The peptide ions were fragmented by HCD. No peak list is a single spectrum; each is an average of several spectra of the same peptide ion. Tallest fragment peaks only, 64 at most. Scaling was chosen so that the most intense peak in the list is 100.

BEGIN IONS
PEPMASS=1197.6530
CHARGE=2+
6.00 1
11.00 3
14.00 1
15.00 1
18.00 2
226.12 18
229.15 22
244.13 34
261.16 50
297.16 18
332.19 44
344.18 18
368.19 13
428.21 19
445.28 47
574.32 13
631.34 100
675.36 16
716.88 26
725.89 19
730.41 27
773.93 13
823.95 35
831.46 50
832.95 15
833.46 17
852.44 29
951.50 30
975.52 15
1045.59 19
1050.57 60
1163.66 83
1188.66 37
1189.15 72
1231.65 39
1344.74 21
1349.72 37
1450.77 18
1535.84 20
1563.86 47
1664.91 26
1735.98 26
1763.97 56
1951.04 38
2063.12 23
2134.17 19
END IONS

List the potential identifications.
PAQAVNRDVVIGETITVGELANK
Match probability: 0.99

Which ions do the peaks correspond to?
244.13 y2-NH3; 261.16 y2; 297.16 b3; 332.19 y3; 344.18 int. ETI; 368.19 b4; 428.21 int. ELAN; 445.28 y4; 574.32 y5; 631.34 y6; 675.36 b13^2; 716.88 b14-H2O^2; 725.89 b14^2; 730.41 y7; 823.95 b16-H2O^2; 831.46 y8; 832.95 b16^2; 833.46 b16^2 13C; 852.44 b8; 951.50 b9; 975.52 b19^2; 1045.59 y10; 1050.57 b10; 1163.66 b11; 1188.66 p-H2O^2; 1189.15 p-NH3^2; 1231.65 y12; 1344.74 y13; 1349.72 b13; 1450.77 b14; 1535.84 a15; 1563.86 b15; 1664.91 b16; 1735.98 a17; 1763.97 b17; 2063.12 b20; 2134.17 b21

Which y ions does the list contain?
y2, y3, y4, y5, y6, y7, y8, y10, y12 and y13.

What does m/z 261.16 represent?
Peak m/z 261.16 -> y2: the last 2 residues (NK), charge 1+.